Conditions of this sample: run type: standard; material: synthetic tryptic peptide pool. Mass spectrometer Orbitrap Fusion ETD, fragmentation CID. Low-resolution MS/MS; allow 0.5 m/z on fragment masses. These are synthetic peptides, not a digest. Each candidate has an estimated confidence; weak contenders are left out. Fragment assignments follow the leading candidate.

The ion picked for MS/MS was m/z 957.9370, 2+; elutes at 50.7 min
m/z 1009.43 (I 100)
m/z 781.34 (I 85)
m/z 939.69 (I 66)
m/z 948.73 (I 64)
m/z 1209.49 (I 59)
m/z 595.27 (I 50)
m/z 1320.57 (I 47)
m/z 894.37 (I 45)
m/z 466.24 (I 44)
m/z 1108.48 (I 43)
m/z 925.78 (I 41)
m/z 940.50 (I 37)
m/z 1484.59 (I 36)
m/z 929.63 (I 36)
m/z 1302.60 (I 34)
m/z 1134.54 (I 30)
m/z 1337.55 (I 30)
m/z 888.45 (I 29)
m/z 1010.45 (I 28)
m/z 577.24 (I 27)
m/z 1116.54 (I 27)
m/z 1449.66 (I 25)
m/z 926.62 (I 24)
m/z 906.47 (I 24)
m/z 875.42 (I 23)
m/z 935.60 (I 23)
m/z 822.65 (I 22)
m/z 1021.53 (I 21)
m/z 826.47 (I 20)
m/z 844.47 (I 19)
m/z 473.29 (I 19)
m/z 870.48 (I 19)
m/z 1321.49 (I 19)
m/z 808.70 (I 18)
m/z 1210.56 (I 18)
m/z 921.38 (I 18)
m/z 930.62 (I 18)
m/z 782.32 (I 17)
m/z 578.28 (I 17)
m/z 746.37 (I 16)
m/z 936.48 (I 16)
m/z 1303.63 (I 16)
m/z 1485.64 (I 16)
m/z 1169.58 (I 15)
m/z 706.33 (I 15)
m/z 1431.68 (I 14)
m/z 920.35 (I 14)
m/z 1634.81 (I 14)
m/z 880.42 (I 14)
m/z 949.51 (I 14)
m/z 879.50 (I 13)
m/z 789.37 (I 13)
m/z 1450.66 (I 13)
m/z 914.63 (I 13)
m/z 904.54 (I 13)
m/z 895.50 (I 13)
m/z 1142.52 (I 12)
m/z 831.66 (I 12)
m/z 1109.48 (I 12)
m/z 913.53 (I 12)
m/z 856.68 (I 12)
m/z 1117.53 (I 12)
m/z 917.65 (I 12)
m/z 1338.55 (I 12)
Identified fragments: 466.24 y4 | 595.27 y5 | 781.34 y6 | 894.37 y7 | 1009.43 y8 | 1108.48 y9 | 1209.49 y10 | 1337.55 y11 | 1484.59 y12 | 578.28 b5 | 706.33 b6 | 906.47 b8 | 1021.53 b9 | 1134.54 b10 | 1320.57 b11 | 1449.66 b12 | 1634.81 b14 | 875.42 b15 2+ | 577.24 y5-H2O | 789.37 b7-H2O | 888.45 b8-H2O | 1116.54 b10-H2O | 1302.60 b11-H2O | 1431.68 b12-H2O | 948.73 precursor-H2O 2+ | 782.32 y6 isotope | 895.50 y7 isotope | 1010.45 y8 isotope | 1109.48 y9 isotope | 1210.56 y10 isotope | 1321.49 b11 isotope | 1338.55 y11 isotope | 1450.66 b12 isotope | 1485.64 y12 isotope
Interpretation: TTDIFQTVDLWEGKDM[Oxidation]
Confidence: 90%
Precursor error: -6.4 ppm
Explained intensity: 64%
Cleavages seen: 11 of 15
Precursor neutral mass: 1913.859 Da
Termini: one end was not made by the enzyme